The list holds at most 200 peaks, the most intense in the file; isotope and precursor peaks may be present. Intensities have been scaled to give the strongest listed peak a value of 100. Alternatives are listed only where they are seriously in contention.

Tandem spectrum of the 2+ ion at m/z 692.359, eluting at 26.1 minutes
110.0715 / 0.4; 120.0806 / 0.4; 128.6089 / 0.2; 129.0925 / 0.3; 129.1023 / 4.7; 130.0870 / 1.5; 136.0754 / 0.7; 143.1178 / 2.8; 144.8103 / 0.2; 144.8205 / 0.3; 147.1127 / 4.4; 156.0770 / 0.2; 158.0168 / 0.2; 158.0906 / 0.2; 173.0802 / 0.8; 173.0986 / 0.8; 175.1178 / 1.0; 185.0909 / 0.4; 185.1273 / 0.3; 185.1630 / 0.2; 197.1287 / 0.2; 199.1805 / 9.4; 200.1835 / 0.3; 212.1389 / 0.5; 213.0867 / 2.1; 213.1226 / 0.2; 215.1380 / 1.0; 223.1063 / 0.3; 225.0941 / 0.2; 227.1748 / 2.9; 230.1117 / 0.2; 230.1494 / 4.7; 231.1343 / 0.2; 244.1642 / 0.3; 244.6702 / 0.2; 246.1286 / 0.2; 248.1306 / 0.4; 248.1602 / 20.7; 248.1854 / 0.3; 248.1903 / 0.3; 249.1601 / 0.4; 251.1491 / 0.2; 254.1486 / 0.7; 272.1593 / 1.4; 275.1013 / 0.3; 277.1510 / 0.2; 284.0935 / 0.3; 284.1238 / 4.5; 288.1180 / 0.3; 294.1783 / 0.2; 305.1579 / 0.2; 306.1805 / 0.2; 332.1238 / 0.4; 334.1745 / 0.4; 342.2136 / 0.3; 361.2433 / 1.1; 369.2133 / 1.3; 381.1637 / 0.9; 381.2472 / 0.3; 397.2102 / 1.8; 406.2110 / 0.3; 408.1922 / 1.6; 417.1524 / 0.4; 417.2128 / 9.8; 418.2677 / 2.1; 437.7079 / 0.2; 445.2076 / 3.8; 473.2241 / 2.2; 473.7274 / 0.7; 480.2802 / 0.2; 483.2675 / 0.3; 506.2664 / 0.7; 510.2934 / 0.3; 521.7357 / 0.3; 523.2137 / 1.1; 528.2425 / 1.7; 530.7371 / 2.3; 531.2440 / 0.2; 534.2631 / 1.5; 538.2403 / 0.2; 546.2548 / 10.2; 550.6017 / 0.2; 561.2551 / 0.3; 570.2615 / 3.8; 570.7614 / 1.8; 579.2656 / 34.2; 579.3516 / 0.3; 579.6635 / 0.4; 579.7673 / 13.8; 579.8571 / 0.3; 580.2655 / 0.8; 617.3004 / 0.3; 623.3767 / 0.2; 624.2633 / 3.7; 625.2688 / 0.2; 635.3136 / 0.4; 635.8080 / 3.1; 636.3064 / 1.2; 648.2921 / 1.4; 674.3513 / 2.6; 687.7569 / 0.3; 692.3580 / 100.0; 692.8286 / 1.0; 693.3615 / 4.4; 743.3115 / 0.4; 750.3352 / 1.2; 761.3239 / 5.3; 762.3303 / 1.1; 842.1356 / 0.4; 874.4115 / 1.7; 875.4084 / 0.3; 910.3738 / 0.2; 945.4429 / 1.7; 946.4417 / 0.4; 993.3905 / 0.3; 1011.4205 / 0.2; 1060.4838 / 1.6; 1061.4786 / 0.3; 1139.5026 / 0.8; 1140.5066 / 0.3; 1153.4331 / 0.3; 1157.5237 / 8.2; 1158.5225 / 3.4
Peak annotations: 110.0715 imm. H, 129.1023 y1-H2O, 130.0870 y1-NH3, 147.1127 y1, 185.0909 PD-CO internal, 185.1273 AL internal, 199.1805 a2, 200.1835 a2 iso1, 213.0867 PD internal, 227.1748 b2, 230.1494 y2-H2O, 231.1343 y2-NH3, 248.1602 y2, 251.1491 LH internal, 284.1238 PDA internal, 381.1637 y6++, 397.2102 LPDA internal, 408.1922 y3, 437.7079 y7++, 473.2241 y8++, 473.7274 y8++ iso1, 510.2934 b5, 521.7357 y9-H2O++, 523.2137 y4, 530.7371 y9++, 531.2440 y9++ iso1, 534.2631 PDALH internal, 570.2615 y10-H2O++, 570.7614 y10-H2O++ iso1, 579.2656 y10++, 579.7673 y10++ iso1, 580.2655 y10++ iso2, 623.3767 b6, 624.2633 y5, 625.2688 y5 iso1, 635.3136 PDALHT internal, 635.8080 y11++, 636.3064 y11++ iso1, 743.3115 y6-H2O, 761.3239 y6, 762.3303 y6 iso1, 874.4115 y7, 875.4084 y7 iso1, 945.4429 y8, 946.4417 y8 iso1, 1060.4838 y9, 1061.4786 y9 iso1, 1139.5026 y10-H2O, 1140.5066 y10-H2O iso1, 1157.5237 y10, 1158.5225 y10 iso1
Putative IDs: {"LLPDALHTDC[Carbamidomethyl]TK": 0.90}
Modified residues: carbamidomethylation on C10; Monoisotopic mass: 1382.6864 Da; Explained intensity: 49%; Bonds covered: 11 of 11; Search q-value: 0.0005; Taxon: Psylliodes chrysocephalus; Precursor neutral mass: 1382.703 Da; Residues whose order the peaks leave open: none

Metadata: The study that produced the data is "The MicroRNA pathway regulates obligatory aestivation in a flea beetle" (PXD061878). Derived from Psylliodes chrysocephalus. Sample conditions: material: whole body, adult females (pool of 4). Enzyme used for proteolysis: trypsin. Instrument used: Q Exactive. Fragmentation used: HCD.